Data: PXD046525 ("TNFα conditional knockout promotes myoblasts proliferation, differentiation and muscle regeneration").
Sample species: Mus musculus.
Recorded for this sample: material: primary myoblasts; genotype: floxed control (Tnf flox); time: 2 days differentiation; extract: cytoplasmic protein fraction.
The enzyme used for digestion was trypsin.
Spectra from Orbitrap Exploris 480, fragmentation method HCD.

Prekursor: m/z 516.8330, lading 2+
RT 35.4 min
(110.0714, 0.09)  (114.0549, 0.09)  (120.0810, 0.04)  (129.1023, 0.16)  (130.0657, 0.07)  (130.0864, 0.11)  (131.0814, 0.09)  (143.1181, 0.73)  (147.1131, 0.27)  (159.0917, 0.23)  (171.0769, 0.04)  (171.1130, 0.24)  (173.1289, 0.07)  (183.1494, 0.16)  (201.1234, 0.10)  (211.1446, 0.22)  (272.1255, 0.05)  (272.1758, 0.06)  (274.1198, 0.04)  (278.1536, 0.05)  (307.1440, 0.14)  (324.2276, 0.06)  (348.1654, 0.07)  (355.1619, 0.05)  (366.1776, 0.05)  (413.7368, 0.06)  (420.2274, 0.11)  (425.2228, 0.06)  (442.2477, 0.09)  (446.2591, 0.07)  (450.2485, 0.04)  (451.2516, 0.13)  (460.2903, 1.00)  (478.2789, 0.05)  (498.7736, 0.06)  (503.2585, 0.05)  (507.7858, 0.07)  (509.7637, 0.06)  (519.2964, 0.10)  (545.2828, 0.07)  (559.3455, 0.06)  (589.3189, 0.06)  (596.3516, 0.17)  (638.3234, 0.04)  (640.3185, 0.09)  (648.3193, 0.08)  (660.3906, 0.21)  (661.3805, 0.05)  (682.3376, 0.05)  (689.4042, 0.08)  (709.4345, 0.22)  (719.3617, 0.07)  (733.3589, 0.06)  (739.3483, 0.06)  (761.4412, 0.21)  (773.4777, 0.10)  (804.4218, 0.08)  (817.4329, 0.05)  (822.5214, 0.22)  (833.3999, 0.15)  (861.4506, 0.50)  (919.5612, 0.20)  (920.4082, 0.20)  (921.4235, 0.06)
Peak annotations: {"y1": 147.11, "y5": 596.35, "y6": 709.43, "y7": 822.52, "y8(2+)": 460.29, "b2": 211.14, "b3": 324.23, "y1-H2O": 129.10, "y1-NH3": 130.09, "a2": 183.15, "internal IHQA": 450.25, "imm. H": 110.07}
Likeliest peptide: IPLIHQALK (secure, 99%)
Modifications: none
Matched intensity: 32%
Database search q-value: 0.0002
From protein: Lysosomal acid glucosylceramidase (Gba1, P17439)
Residues: 177-185
Protein's organism: Mus musculus
Stretches of unproven order: H5-L8
Likely co-fragmented peptide: AVGDGIVLC[Carbamidomethyl]K, charge 2, m/z 516.28; its peaks: b2 171.11, y2 307.14, y3 420.23, y4 519.30, y6 689.40, y8 861.45